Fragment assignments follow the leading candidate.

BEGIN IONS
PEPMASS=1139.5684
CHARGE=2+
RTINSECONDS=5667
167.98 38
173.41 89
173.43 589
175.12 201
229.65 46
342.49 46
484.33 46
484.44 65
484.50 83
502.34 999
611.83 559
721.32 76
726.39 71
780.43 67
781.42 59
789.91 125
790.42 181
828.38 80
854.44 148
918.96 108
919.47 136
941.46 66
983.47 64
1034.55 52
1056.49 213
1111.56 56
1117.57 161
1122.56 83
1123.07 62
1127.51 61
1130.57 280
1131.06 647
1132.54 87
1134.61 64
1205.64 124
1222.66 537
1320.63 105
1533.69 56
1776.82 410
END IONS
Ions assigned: 175.12: y(1)+, 484.33: y(4)-H2O+, 502.34: y(4)+, 611.83: y(10)++, 780.43: y(6)+, 789.91: y(13)++, 828.38: b(7)+, 854.44: y(14)++, 918.96: y(15)++, 919.47: y(15)++ isotope, 941.46: b(8)+, 983.47: y(16)++, 1056.49: b(9)+, 1127.51: b(10)+, 1130.57: prec-H2O++, 1131.06: prec-NH3++, 1134.61: y(9)-NH3+, 1205.64: y(10)-NH3+, 1222.66: y(10)+, 1320.63: y(11)-NH3+, 1776.82: b(15)+
Top hit: ALQEEEQLDANTRYDLLTR
How sure: high, 99%
Formula: C96H156N28O36
Theoretical neutral mass: 2277.1237 Da
Intensity explained: 73%
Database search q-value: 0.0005
Protein match: Aminoglycoside phosphotransferase domain-containing protein (CLOSTASPAR_00705, C0CUL3)
Organism: [Clostridium] asparagiforme
Observed mass: 2277.122 Da
Residues the ladder does not order: A1-Q3, N11-R13, Y14-D15, L16-T18

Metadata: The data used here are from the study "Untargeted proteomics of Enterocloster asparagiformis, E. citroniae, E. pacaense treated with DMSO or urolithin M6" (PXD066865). Recorded for this sample: material: cell lysate; treatment: vehicle (DMSO); time: 4 h. Proteolysis was carried out with trypsin. The instrument used was Orbitrap Fusion.